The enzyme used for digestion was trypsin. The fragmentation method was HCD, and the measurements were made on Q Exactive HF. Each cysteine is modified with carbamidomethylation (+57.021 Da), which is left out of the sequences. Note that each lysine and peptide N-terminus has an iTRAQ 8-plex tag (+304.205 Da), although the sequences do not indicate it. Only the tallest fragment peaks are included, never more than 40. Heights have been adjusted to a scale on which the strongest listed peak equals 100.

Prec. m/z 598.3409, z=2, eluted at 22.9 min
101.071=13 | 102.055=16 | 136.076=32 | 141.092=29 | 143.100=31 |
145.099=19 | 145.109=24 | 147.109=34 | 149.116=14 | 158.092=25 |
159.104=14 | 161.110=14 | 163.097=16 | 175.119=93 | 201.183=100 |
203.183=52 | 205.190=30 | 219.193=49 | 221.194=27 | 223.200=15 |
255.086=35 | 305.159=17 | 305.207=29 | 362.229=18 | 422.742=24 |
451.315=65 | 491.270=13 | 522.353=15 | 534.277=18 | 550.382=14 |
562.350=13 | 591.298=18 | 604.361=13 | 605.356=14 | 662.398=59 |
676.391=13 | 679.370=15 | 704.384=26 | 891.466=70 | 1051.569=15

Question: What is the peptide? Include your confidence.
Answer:
1. GGDGIVAFR (confidence 99%)

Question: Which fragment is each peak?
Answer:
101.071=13 [n/a] | 102.055=16 [n/a] | 136.076=32 [n/a] | 141.092=29 [n/a] | 143.100=31 [n/a] |
145.099=19 [n/a] | 145.109=24 [n/a] | 147.109=34 [n/a] | 149.116=14 [n/a] | 158.092=25 [y1-NH3] |
159.104=14 [n/a] | 161.110=14 [n/a] | 163.097=16 [n/a] | 175.119=93 [y1] | 201.183=100 [n/a] |
203.183=52 [n/a] | 205.190=30 [n/a] | 219.193=49 [n/a] | 221.194=27 [n/a] | 223.200=15 [n/a] |
255.086=35 [n/a] | 305.159=17 [y2-NH3] | 305.207=29 [n/a] | 362.229=18 [b1] | 422.742=24 [n/a] |
451.315=65 [n/a] | 491.270=13 [n/a] | 522.353=15 [n/a] | 534.277=18 [b3] | 550.382=14 [n/a] |
562.350=13 [n/a] | 591.298=18 [b4] | 604.361=13 [n/a] | 605.356=14 [n/a] | 662.398=59 [y6] |
676.391=13 [a5] | 679.370=15 [n/a] | 704.384=26 [b5] | 891.466=70 [n/a] | 1051.569=15 [n/a]

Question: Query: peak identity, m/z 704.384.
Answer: m/z 704.384 represents b5, namely the first 5 residues (GGDGI), charge 1+.

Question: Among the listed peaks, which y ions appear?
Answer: y1 and y6.